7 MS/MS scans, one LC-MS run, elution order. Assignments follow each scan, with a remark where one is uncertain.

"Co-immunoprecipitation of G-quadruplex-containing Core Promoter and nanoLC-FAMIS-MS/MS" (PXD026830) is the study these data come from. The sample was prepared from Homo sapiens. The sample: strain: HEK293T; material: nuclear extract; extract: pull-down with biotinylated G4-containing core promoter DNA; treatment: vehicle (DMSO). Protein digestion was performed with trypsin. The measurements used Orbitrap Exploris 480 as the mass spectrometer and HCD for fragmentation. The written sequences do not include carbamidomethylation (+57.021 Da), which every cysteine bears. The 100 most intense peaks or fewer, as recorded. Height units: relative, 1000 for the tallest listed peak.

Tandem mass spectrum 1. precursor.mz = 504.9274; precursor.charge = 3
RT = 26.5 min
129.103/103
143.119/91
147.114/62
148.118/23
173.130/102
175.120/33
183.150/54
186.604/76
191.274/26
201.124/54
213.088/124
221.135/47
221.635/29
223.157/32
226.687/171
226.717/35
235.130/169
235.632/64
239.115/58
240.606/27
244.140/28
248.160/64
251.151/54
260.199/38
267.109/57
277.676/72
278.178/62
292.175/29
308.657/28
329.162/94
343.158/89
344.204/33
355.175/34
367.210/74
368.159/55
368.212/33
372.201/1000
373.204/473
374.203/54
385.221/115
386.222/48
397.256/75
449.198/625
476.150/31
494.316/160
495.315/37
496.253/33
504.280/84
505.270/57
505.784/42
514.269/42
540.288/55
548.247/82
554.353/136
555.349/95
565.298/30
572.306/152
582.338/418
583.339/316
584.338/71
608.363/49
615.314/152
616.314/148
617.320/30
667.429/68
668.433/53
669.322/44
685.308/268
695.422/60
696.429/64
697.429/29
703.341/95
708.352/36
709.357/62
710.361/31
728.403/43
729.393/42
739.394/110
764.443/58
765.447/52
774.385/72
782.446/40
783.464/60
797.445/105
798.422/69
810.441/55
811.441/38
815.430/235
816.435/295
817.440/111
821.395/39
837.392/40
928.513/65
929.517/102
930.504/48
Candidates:
- KNVTEMAMNPHIK	fairly high
Fragment ions:
mz,ion
147.114,y1 +K
260.199,y2 +I
397.256,y3 +H
494.316,y4 +P
608.363,y5 +N
739.394,y6 +M
810.441,y7 +A
572.306,b5
703.341,b6 +M
774.385,b7 +A
129.103,y1-H2O
495.315,y4 iso1
811.441,y7 iso1

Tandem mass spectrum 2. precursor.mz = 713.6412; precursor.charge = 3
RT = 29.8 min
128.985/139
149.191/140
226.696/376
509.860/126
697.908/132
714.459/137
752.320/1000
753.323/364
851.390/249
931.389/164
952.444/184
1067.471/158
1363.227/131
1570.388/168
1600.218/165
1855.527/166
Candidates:
- AGNEKEDGEAADTVGCCSLR	low
Fragment ions:
mz,ion
752.320,y6
851.390,y7 +V
952.444,y8 +T
1067.471,y9 +D
753.323,y6 iso1

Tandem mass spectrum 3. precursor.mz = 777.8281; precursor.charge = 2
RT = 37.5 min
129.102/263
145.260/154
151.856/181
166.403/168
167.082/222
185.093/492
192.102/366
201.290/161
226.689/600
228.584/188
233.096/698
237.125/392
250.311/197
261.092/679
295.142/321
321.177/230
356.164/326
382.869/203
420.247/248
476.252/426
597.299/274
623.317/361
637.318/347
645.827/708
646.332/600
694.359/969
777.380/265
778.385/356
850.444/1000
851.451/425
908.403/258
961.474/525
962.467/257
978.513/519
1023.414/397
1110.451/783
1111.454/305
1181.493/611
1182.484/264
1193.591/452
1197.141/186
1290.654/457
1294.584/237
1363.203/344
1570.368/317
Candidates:
- EMLASDDEEDVSSK	fairly high
Fragment ions:
mz,ion
321.177,y3 +SSK
420.247,y4 +V
908.403,y8
1023.414,y9 +D
1110.451,y10 +S
1181.493,y11 +A
1294.584,y12 +L
261.092,b2 +EM
129.102,y1-H2O
356.164,b3-H2O
233.096,a2
1111.454,y10 iso1
Likely interfering peptide: YTPSQQGVAFNSGAK, charge 2, m/z 777.88; its peaks: y5 476.252, y6 623.317, y7 694.359, y9 850.444, y12 1193.591, y13 1290.654

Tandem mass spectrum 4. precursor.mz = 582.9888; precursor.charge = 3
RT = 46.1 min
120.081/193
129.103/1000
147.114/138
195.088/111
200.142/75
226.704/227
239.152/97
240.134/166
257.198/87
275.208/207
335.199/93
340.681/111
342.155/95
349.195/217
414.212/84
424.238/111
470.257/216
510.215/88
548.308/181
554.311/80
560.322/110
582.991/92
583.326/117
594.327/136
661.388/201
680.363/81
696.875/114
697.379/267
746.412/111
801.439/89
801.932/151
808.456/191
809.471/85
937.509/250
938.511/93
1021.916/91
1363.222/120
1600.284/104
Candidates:
- KQVFGHLEFLSGEKK	high
Fragment ions:
mz,ion
147.114,y1 +K
275.208,y2 +K
548.308,y5 +SGE
661.388,y6 +L
808.456,y7 +F
937.509,y8 +E
594.327,y10++ +HL
560.322,b5
697.379,b6 +H
349.195,b6++
470.257,b8++ +LE
129.103,y1-H2O
257.198,y2-H2O
239.152,b2-H2O
240.134,b2-NH3
680.363,b6-NH3
340.681,b6-NH3++
582.991,precursor+++
195.088,int. GH
342.155,int. FGH
120.081,Imm-F
583.326,precursor+++ iso1
938.511,y8 iso1

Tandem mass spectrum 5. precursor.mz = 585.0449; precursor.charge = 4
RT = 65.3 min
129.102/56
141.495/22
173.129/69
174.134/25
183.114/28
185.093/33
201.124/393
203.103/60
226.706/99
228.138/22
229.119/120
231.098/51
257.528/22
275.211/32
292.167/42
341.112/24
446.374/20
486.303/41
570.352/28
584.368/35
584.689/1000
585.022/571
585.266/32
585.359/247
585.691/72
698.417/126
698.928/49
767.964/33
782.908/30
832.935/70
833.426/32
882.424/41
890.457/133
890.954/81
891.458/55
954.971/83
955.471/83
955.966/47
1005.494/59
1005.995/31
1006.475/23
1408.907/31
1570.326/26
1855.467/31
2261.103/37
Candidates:
- DLVTEDTGVRNEAQEEIYKK	fairly high
Fragment ions:
mz,ion
275.211,y2 +KK
832.935,y14++
890.457,y15++ +D
954.971,y16++ +E
1005.494,y17++ +T
229.119,b2 +DL
129.102,y1-H2O
201.124,a2
203.103,int. TE-CO
231.098,int. TE
292.167,int. YK
890.954,y15++ iso1
891.458,y15++ iso2
955.471,y16++ iso1
955.966,y16++ iso2
1005.995,y17++ iso1

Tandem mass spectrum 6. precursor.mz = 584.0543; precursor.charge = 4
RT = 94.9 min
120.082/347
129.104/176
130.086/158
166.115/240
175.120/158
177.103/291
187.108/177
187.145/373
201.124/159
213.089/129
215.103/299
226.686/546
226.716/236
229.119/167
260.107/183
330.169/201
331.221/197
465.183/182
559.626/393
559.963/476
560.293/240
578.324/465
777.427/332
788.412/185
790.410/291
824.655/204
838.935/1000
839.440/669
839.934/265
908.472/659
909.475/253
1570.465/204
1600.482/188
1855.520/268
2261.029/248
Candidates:
- VDLTLDPDTAHPALMLSPDRR	fairly high
Fragment ions:
mz,ion
175.120,y1 +R
331.221,y2 +R
166.115,y2++
578.324,y10++
790.410,y14++
838.935,y15++ +P
559.626,y15+++
215.103,b2 +VD
187.108,a2
330.169,int. DLT
559.963,y15+++ iso1
560.293,y15+++ iso2
839.440,y15++ iso1

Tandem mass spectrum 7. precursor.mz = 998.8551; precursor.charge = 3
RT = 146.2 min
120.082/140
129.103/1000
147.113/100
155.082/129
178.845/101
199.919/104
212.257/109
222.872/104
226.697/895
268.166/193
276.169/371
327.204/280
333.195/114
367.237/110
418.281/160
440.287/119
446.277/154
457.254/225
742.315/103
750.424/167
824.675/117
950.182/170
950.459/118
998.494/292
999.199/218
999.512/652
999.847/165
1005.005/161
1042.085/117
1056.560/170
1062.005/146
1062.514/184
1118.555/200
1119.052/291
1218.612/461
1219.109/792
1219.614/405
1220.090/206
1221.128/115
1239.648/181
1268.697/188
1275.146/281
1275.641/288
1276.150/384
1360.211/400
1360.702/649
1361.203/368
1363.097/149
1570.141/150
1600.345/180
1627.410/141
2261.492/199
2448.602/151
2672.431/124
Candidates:
- FKGIISILDEECLRPGEATDLTFLEK	fairly high
Fragment ions:
mz,ion
147.113,y1 +K
1062.005,y18++
1118.555,y19++ +L
1218.612,y21++ +SI
1275.146,y22++ +I
276.169,b2 +FK
333.195,b3 +G
446.277,b4 +I
1360.211,b24++
129.103,y1-H2O
1056.560,b19-H2O++
1221.128,b22-H2O++
418.281,a4
120.082,Imm-F
1062.514,y18++ iso1
1119.052,y19++ iso1
1219.109,y21++ iso1
1219.614,y21++ iso2
1275.641,y22++ iso1
1276.150,y22++ iso2
1360.702,b24++ iso1
1361.203,b24++ iso2